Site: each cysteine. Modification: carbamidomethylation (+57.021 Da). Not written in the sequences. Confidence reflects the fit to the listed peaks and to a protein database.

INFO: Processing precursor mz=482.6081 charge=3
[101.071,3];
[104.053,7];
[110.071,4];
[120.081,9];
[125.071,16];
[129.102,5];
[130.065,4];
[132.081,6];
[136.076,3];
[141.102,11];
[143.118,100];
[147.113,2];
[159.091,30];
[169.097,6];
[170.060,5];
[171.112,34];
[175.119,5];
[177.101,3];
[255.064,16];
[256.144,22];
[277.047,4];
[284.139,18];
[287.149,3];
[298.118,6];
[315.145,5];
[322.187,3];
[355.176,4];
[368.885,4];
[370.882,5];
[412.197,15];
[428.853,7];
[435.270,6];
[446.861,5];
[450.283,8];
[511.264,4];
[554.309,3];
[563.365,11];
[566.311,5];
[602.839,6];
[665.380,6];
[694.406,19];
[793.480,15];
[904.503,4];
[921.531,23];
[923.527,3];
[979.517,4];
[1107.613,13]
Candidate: GIAPWQVMLFRK [99%]
Chemical formula: C69H108N18O14S; Calculated mass: 1444.8013 Da; Matched intensity: 76%; Backbone bonds with an ion: 9 of 11; Observed mass: 1444.802 Da
Matched peaks: 101.07: immonium Q, 104.05: immonium M, 120.08: immonium F, 129.10: y1-18, 141.10: AP-28 internal, 143.12: a2, 147.11: y1, 159.09: immonium W, 169.10: AP internal, 171.11: b2, 256.14: PW-28 internal, 284.14: PW internal, 287.15: WQ-28 internal, 315.15: WQ internal, 355.18: APW internal, 412.20: PWQ internal, 450.28: y3, 511.26: PWQV internal, 554.31: y8^2, 563.37: y4, 602.84: y9^2, 694.41: y5, 793.48: y6, 904.50: y7-17, 921.53: y7, 1107.61: y8

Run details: The sample originates from Rattus norvegicus. Sample details: method: nanoLC-MS/MS, data-dependent acquisition, label-free. The digesting enzyme was trypsin.